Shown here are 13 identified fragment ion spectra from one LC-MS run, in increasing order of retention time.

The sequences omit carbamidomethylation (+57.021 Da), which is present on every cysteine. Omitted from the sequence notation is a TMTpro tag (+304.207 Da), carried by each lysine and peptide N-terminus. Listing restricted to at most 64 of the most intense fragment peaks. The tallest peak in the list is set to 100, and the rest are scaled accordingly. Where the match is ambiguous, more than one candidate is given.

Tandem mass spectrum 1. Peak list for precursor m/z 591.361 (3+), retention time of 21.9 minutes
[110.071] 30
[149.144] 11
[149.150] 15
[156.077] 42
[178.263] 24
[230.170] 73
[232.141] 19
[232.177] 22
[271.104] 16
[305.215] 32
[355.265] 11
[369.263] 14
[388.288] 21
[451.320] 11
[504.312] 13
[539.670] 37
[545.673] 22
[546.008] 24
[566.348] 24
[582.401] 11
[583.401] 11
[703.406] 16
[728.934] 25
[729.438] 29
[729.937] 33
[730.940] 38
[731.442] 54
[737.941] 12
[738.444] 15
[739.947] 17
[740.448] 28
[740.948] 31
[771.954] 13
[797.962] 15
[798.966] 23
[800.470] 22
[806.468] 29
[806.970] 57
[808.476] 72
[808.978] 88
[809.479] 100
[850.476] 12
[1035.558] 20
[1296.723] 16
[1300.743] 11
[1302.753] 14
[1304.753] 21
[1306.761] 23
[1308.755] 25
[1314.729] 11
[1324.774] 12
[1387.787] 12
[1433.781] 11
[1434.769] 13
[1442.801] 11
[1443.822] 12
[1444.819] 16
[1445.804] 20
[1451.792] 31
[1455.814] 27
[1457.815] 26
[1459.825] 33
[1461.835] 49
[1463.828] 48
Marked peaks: y1 +H = 156.077 | y2 +D = 271.104 | y3 +K = 703.406 | y4 +F = 850.476 | y6 +AN = 1035.558 | b1²⁺ +K = 369.263 | H immonium = 110.071 | tag ion = 305.215
Peptide matches:
1. KANFKDH [0.90]
Neutral mass: 1771.061 Da

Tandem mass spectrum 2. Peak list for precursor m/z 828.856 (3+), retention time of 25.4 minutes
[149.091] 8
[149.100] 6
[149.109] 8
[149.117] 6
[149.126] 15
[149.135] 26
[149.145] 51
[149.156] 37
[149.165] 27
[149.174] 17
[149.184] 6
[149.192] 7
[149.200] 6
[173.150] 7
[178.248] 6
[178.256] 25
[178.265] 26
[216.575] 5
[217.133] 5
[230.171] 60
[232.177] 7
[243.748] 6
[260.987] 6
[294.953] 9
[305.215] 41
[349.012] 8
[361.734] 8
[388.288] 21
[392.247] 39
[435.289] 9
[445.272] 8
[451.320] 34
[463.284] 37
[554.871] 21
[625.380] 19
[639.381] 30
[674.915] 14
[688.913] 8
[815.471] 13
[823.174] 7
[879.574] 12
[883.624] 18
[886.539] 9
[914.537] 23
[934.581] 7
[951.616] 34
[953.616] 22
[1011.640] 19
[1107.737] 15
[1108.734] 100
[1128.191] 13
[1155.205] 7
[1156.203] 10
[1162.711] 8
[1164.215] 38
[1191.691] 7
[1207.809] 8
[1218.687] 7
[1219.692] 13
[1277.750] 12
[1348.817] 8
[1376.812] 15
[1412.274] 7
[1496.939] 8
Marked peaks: y1 +K = 451.320 | y2 +K = 883.624 | y4 +PQ = 1108.734 | y4²⁺ = 554.871 | y5 +V = 1207.809 | y11²⁺ = 1011.640 | b1 +S = 392.247 | b2 +A = 463.284 | b8 = 1277.750 | b8²⁺ = 639.381 | b9 +V = 1376.812 | b9²⁺ = 688.913 | b2-H2O = 445.272 | a2 = 435.289 | a9 = 1348.817 | parent-NH3³⁺ = 823.174 | internal-PGGGNK = 815.471 | tag ion = 305.215
Peptide matches:
1. SAPGGGNKVPQKK [0.99]
Neutral mass: 2483.546 Da

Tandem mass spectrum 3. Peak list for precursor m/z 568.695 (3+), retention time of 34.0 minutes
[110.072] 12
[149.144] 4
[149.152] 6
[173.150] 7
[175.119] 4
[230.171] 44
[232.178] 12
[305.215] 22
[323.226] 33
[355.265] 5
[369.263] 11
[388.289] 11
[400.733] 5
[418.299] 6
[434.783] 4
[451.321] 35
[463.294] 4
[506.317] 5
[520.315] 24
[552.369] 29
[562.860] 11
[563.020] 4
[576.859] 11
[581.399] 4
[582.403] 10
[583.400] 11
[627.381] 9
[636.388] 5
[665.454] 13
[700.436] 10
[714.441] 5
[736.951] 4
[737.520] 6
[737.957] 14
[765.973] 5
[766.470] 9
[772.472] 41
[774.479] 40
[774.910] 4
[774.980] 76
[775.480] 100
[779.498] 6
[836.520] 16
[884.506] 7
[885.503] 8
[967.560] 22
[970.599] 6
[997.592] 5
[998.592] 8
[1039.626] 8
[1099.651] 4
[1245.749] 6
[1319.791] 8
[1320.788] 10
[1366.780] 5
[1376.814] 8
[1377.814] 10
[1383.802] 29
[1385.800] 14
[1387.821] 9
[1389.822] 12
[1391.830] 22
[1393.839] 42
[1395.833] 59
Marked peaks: y1 +K = 451.321 | y2 +T = 552.369 | y3 +I = 665.454 | y4 +N = 779.498 | y5 +G = 836.520 | y6 +M = 967.560 | b1 +K = 737.520 | b1²⁺ = 369.263 | b2²⁺ +M = 434.783 | b3²⁺ +G = 463.294 | b4 +N = 1039.626 | b4²⁺ = 520.315 | b5²⁺ +I = 576.859 | b6²⁺ +T = 627.381 | parent-NH3³⁺ = 563.020 | tag ion = 305.215
Peptide matches:
1. KMGNITK [0.99]
Neutral mass: 1703.063 Da

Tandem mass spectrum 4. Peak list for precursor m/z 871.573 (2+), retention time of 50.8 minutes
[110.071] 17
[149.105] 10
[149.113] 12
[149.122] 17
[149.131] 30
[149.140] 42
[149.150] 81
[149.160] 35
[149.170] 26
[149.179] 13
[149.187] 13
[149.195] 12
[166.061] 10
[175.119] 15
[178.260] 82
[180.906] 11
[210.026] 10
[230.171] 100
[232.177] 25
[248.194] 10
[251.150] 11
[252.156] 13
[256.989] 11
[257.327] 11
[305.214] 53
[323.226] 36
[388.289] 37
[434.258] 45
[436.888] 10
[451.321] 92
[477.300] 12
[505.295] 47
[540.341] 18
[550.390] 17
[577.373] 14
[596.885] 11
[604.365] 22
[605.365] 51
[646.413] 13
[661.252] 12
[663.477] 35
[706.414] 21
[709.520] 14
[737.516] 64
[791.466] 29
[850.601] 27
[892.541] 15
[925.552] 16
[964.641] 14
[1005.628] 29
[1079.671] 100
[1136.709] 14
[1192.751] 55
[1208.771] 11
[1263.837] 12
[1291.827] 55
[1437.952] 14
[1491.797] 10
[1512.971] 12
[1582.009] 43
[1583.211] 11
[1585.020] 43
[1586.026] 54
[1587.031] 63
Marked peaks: y1 +K = 451.321 | y2 +V = 550.390 | y3 +L = 663.477 | y5 +ND = 892.541 | y6 +L = 1005.628 | b1 +K = 737.516 | b2 +L = 850.601 | b3 +N = 964.641 | b4 +D = 1079.671 | b4²⁺ = 540.341 | b5 +L = 1192.751 | b5²⁺ = 596.885 | b6 +V = 1291.827 | b6²⁺ = 646.413 | a1 = 709.520 | a6 = 1263.837 | tag ion = 305.214
Peptide matches:
1. KLNDLVK [0.98]
Neutral mass: 1741.131 Da

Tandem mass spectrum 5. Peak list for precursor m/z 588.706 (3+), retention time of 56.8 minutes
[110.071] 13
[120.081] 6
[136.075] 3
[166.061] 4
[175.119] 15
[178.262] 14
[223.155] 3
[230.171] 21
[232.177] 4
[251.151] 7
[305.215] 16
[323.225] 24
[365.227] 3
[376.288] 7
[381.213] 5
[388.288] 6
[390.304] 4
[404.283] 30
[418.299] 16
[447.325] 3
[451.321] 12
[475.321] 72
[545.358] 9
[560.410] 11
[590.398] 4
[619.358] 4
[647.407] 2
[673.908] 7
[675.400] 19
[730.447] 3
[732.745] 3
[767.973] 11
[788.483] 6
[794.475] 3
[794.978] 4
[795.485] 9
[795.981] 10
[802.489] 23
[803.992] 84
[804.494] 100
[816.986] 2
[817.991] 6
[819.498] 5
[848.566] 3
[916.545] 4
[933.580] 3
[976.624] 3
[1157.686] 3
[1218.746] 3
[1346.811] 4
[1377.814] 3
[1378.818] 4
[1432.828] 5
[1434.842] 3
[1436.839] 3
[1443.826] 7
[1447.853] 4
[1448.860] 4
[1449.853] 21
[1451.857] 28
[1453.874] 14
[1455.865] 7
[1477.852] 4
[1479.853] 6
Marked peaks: y1 +R = 175.119 | y4 +QLK = 848.566 | y5 +Q = 976.624 | y6²⁺ +L = 545.358 | y7 +E = 1218.746 | y8 +Q = 1346.811 | y8²⁺ = 673.908 | b1 +L = 418.299 | b3 +QE = 675.400 | b4 +L = 788.483 | b5 +Q = 916.545 | b7 +QL = 1157.686 | y2-NH3 = 590.398 | a1 = 390.304 | a3 = 647.407 | tag ion = 305.215
Peptide matches:
1. LQELQQLKR [0.90]
Neutral mass: 1763.096 Da

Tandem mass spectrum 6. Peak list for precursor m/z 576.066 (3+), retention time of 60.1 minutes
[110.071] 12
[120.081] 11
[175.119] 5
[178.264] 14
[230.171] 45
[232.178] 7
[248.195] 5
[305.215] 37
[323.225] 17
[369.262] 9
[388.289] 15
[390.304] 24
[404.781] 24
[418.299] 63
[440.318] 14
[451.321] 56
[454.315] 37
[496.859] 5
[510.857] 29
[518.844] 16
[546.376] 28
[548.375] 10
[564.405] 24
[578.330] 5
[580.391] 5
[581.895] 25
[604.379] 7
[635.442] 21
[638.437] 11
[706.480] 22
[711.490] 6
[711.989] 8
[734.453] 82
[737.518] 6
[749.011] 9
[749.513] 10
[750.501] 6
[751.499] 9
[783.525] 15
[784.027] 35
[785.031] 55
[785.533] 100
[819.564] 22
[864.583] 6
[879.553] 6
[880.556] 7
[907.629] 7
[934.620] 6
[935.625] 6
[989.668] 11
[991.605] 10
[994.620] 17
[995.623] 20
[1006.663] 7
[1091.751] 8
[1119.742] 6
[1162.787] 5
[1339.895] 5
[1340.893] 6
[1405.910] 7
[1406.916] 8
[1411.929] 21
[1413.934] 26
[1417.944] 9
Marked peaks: y1 +K = 451.321 | y2 +L = 564.405 | y3 +A = 635.442 | y4 +A = 706.480 | y5 +L = 819.564 | y7 +AV = 989.668 | b1 +K = 737.518 | b1²⁺ = 369.262 | b2²⁺ +A = 404.781 | b3 +V = 907.629 | b3²⁺ = 454.315 | b4²⁺ +L = 510.857 | b5 +A = 1091.751 | b5²⁺ = 546.376 | b6 +A = 1162.787 | b6²⁺ = 581.895 | b7²⁺ +L = 638.437 | tag ion = 305.215
Peptide matches:
1. KAVLAALK [0.99]
Neutral mass: 1725.176 Da

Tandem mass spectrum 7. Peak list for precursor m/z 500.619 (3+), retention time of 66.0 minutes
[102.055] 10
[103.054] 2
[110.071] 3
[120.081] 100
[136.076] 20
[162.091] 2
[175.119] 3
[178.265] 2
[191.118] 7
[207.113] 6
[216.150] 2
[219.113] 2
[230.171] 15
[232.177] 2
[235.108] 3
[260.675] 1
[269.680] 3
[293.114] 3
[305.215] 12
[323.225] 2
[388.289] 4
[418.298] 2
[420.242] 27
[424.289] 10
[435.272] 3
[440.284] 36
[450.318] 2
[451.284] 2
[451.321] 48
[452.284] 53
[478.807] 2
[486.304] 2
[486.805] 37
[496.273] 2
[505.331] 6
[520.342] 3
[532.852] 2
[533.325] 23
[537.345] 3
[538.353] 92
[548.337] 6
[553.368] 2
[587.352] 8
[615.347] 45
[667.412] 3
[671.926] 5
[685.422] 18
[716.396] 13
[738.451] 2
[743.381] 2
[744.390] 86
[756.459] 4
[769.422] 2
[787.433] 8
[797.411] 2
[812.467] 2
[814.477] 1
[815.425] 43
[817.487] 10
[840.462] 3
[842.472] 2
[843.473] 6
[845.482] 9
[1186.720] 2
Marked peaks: y1 +K = 451.321 | y2 +S = 538.353 | y2²⁺ = 269.680 | y3 +F = 685.422 | y4 +A = 756.459 | b1 +F = 452.284 | b2 +Y = 615.347 | b3 +E = 744.390 | b4 +A = 815.425 | y2-H2O = 520.342 | y2-H2O²⁺ = 260.675 | y3-H2O = 667.412 | y4-H2O = 738.451 | b4-H2O = 797.411 | a1 = 424.289 | a2 = 587.352 | a3 = 716.396 | a4 = 787.433 | internal-AF-CO = 191.118 | internal-FS-CO = 207.113 | internal-AF = 219.113 | internal-FS = 235.108 | internal-YE = 293.114 | E immonium = 102.055 | F immonium = 120.081 | Y immonium = 136.076 | tag ion = 305.215
Peptide matches:
1. FYEAFSK [0.99]
Neutral mass: 1498.835 Da

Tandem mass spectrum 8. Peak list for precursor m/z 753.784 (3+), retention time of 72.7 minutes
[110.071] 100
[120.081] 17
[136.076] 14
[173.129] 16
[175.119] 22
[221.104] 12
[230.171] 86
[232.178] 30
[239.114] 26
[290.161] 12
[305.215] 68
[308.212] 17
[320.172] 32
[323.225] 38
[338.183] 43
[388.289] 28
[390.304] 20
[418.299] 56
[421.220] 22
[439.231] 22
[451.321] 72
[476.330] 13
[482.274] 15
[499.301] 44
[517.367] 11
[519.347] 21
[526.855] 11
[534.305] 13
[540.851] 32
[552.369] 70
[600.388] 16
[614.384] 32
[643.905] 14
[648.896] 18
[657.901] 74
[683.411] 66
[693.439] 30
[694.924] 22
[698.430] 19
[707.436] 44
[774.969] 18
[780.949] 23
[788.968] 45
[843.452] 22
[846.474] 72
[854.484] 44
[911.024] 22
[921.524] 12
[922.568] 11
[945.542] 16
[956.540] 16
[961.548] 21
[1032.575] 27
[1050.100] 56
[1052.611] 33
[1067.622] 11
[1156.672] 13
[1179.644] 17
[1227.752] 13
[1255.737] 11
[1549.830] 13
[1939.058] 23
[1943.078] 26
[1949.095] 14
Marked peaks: y1 +K = 451.321 | y2 +T = 552.369 | y3 +M = 683.411 | y4 +Y = 846.474 | y5 +V = 945.542 | y6 +S = 1032.575 | y7 +F = 1179.644 | y10²⁺ +TKE = 921.524 | b1 +L = 418.299 | b2 +T = 519.347 | b3²⁺ +K = 476.330 | b4²⁺ +E = 540.851 | b5 +F = 1227.752 | b5²⁺ = 614.384 | b6²⁺ +S = 657.901 | b7²⁺ +V = 707.436 | b8²⁺ +Y = 788.968 | b9²⁺ +M = 854.484 | b6-H2O²⁺ = 648.896 | b7-H2O²⁺ = 698.430 | a1 = 390.304 | F immonium = 120.081 | Y immonium = 136.076 | tag ion = 305.215
Peptide matches:
1. LTKEFSVYMTK [0.99]
Neutral mass: 2258.330 Da

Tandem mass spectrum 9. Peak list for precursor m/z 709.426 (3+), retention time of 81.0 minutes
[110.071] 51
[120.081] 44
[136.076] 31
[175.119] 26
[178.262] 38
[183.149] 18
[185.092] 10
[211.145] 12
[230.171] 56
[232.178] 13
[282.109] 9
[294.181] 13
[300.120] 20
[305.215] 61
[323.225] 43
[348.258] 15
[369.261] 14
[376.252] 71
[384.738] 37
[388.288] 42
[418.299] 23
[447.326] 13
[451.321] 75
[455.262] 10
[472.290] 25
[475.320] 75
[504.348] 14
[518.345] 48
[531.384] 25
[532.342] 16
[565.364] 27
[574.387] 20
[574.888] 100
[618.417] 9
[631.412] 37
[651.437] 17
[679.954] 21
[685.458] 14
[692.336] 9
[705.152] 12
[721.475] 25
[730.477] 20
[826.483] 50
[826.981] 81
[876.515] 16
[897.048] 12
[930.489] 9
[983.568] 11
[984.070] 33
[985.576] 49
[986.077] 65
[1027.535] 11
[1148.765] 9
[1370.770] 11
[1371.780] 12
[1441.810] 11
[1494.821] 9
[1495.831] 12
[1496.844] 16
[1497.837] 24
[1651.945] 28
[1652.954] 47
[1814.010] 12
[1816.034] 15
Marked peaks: y1 +R = 175.119 | y8 = 1370.770 | y9 +A = 1441.810 | y11 +PL = 1651.945 | y11²⁺ = 826.483 | b1 +A = 376.252 | b2 +V = 475.320 | b4 +PL = 685.458 | a1 = 348.258 | a2 = 447.326 | F immonium = 120.081 | Y immonium = 136.076 | tag ion = 305.215 | y11²⁺ 13C = 826.981 | y8 13C = 1371.780 | y11 13C = 1652.954
Peptide matches:
1. AVPLALPYQDFKR [0.90]
Neutral mass: 2125.256 Da

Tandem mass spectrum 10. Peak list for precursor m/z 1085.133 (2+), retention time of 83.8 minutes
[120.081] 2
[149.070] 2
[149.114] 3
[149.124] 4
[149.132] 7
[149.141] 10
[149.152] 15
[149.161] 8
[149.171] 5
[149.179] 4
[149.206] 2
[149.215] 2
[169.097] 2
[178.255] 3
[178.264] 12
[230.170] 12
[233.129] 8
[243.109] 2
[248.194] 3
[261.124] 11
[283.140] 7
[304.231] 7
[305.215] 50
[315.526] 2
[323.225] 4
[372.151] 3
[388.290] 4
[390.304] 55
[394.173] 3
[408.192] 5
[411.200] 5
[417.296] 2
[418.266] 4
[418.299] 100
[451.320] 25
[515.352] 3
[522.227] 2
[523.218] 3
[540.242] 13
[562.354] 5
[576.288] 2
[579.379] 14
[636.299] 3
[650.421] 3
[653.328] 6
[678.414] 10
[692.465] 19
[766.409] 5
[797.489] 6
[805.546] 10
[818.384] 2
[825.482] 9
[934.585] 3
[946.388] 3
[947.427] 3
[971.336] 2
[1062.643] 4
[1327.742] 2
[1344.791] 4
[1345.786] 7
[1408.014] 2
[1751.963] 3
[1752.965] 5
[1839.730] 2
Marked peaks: y1 +K = 451.320 | y2 +Q = 579.379 | y3 +L = 692.465 | y4 +I = 805.546 | y5 +E = 934.585 | y6 +Q = 1062.643 | y9 +PAN = 1344.791 | y12 +PYF = 1751.963 | b1 +I = 418.299 | b2 +P = 515.352 | b3 +Y = 678.414 | b4 +F = 825.482 | y2-NH3 = 562.354 | y9-NH3 = 1327.742 | a1 = 390.304 | a3 = 650.421 | a4 = 797.489 | internal-PA = 169.097 | internal-PY-CO = 233.129 | internal-NQ = 243.109 | internal-PY = 261.124 | internal-PAN = 283.140 | internal-NQE = 372.151 | internal-PYF = 408.192 | internal-PANQ = 411.200 | internal-PANQE = 540.242 | internal-PANQEI = 653.328 | F immonium = 120.081 | tag ion = 305.215 | y9 13C = 1345.786 | y12 13C = 1752.965
Peptide matches:
1. IPYFPANQEILQK [0.99]
Neutral mass: 2168.251 Da

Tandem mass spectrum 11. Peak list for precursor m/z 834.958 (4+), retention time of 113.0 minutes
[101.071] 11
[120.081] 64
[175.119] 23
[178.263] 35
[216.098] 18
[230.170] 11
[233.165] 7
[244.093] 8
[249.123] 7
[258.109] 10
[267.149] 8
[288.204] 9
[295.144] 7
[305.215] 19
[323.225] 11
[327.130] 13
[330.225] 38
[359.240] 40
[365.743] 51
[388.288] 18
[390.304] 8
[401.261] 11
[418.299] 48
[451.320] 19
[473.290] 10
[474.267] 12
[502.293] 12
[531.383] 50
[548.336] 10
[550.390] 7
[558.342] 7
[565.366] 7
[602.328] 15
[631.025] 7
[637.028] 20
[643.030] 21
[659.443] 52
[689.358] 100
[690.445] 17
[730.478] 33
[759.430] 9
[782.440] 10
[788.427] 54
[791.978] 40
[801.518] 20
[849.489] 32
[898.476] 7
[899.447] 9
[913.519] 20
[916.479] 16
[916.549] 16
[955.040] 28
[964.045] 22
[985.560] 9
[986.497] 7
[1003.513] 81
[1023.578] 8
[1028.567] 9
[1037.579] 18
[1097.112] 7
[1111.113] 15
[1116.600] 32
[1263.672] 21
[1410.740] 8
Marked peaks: y1 +R = 175.119 | y2 +L = 288.204 | y3 +A = 359.240 | y4 +D = 474.267 | y5 +Q = 602.328 | y6 +S = 689.358 | y7 +V = 788.427 | y8 +Q = 916.479 | y9 +S = 1003.513 | y10 +L = 1116.600 | y11 +F = 1263.672 | y12 +F = 1410.740 | b1 +L = 418.299 | b2 +L = 531.383 | b3 +Q = 659.443 | b4 +A = 730.478 | b5 +A = 801.518 | b6 +D = 916.549 | b9²⁺ +SFK = 791.978 | b10²⁺ +D = 849.489 | b11²⁺ +Q = 913.519 | b12²⁺ +T = 964.045 | b13²⁺ +F = 1037.579 | b14²⁺ +F = 1111.113 | y8-H2O = 898.476 | y9-NH3 = 986.497 | b7-H2O = 985.560 | b12-H2O²⁺ = 955.040 | b13-H2O²⁺ = 1028.567 | a1 = 390.304 | internal-SQ = 216.098 | internal-DQ = 244.093 | internal-TF = 249.123 | internal-AAD = 258.109 | internal-FF-CO = 267.149 | internal-FF = 295.144 | internal-KD = 548.336 | internal-DSFK = 782.440 | Q immonium = 101.071 | F immonium = 120.081 | tag ion = 305.215
Peptide matches:
1. LLQAADSFKDQTFFLSQVSQDALR [0.99]
Neutral mass: 3335.803 Da

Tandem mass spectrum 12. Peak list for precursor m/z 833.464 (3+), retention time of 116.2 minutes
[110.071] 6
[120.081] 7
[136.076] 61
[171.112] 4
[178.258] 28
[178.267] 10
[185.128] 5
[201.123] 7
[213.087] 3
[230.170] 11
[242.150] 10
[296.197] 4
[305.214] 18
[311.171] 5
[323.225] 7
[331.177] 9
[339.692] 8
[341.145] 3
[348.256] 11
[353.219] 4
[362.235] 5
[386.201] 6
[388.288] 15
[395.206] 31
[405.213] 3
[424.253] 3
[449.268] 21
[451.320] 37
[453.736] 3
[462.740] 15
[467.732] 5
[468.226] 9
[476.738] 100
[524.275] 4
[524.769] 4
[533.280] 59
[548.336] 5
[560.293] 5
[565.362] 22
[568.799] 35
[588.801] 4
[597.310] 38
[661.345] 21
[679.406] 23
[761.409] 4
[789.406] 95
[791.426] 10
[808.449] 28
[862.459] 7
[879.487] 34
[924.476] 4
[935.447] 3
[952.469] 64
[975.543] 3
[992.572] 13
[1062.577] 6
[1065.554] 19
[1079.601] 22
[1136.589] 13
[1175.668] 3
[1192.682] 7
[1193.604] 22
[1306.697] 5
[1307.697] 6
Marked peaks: y1 +K = 451.320 | y2 +N = 565.362 | y3 +N = 679.406 | y4 +E = 808.449 | y5 +A = 879.487 | y6 +L = 992.572 | y7 +S = 1079.601 | y8 +L = 1192.682 | b1 +G = 362.235 | b2 +S = 449.268 | b4 +PD = 661.345 | b5 +Q = 789.406 | b6 +Y = 952.469 | b7 +L = 1065.554 | b8 +A = 1136.589 | b9 +G = 1193.604 | b10 +L = 1306.697 | y2-NH3 = 548.336 | y4-NH3 = 791.426 | y5-NH3 = 862.459 | y6-NH3 = 975.543 | y7-NH3 = 1062.577 | y8-NH3 = 1175.668 | b6-NH3 = 935.447 | a5 = 761.409 | a6 = 924.476 | internal-GL = 171.112 | internal-LA = 185.128 | internal-LS = 201.123 | internal-PD = 213.087 | internal-LAG = 242.150 | internal-PDQ = 341.145 | internal-QYL = 405.213 | Y immonium = 136.076 | tag ion = 305.214 | b10 13C = 1307.697
Peptide matches:
1. GSPDQYLAGLLSLAENNK [0.99]
Neutral mass: 2497.370 Da

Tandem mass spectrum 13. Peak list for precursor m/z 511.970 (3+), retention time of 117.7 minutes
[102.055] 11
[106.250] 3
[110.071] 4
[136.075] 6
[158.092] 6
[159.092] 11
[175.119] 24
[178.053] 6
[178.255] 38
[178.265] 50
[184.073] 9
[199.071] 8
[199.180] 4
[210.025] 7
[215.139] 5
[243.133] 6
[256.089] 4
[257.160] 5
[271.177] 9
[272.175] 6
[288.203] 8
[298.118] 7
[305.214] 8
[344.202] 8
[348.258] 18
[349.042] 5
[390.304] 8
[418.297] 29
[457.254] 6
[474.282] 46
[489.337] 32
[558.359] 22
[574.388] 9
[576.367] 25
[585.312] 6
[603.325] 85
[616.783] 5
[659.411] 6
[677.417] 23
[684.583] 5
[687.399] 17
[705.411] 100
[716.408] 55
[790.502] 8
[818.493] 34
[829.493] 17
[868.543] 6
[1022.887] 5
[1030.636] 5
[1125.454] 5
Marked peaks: y1 +R = 175.119 | y2 +I = 288.203 | y3 +W = 474.282 | y4 +E = 603.325 | y5 +L = 716.408 | y6 +L = 829.493 | b1 +L = 418.297 | b2 +A = 489.337 | b3 +S = 576.367 | b4 +E = 705.411 | b5 +L = 818.493 | y1-NH3 = 158.092 | y2-NH3 = 271.177 | y3-NH3 = 457.254 | y4-H2O = 585.312 | b3-H2O = 558.359 | b4-H2O = 687.399 | a1 = 390.304 | a4 = 677.417 | a5 = 790.502 | internal-EL-CO = 215.139 | internal-EL = 243.133 | E immonium = 102.055 | W immonium = 159.092 | tag ion = 305.214
Peptide matches:
1. LASELLEWIR [0.99]
Neutral mass: 1532.888 Da

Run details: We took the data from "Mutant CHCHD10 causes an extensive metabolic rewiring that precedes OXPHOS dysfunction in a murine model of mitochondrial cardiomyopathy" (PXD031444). The sample was taken from Mus musculus. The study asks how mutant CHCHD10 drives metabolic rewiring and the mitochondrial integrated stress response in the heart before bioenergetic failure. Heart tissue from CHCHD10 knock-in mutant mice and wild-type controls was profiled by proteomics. Sample details: material: heart. Proteolysis was carried out with trypsin. These are HCD spectra acquired on Orbitrap Fusion Lumos.